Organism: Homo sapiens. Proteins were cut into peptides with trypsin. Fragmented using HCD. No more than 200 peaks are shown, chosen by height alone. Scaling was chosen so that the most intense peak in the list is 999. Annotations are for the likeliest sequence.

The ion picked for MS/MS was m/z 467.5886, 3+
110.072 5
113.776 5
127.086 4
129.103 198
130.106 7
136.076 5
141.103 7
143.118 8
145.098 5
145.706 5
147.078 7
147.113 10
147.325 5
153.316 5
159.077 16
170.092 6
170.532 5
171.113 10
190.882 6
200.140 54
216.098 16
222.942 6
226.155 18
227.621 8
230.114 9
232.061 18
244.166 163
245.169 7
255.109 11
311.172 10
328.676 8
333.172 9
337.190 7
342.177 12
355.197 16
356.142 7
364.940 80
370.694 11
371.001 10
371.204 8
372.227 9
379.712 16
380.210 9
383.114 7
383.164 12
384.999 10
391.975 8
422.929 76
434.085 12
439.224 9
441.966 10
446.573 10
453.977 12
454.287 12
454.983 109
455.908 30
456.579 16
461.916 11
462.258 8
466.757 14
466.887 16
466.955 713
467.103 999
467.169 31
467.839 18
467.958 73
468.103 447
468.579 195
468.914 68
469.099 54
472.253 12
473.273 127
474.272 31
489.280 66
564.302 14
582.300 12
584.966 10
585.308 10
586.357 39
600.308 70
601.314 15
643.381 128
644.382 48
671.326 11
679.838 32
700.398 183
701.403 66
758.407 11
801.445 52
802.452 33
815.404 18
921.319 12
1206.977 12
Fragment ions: y1 +K at 147.113 | y2 +P at 244.166 | y3 +Q at 372.227 | y4 +T at 473.273 | y5 +L at 586.357 | y6 +G at 643.381 | y7 +G at 700.398 | y8 +T at 801.445 | b2 +AK at 200.140 | b6 at 472.253 | b7 +Q at 600.308 | b10 +TGG at 815.404 | y1-H2O at 129.103 | y2-H2O at 226.155 | y3-NH3 at 355.197 | b6-H2O²⁺ at 227.621 | b7-H2O at 582.300 | b8-H2O²⁺ at 342.177 | b9-H2O²⁺ at 370.694 | p-NH3³⁺ at 461.916 | internal-GL-CO at 143.118 | internal-GT at 159.077 | internal-GL at 171.113 | internal-GGT at 216.098 | internal-QT at 230.114 | y1-H2O+i at 130.106 | y2+i at 245.169 | y4+i at 474.272 | b7+i at 601.314 | y6+i at 644.382 | y7+i at 701.403 | y8+i at 802.452
Match: AKGGTGQTGGLTQPK (0.99)
Bonds covered: 10 of 14; Taxon: Homo sapiens; Stretches of unproven order: A1-K2, G3-G6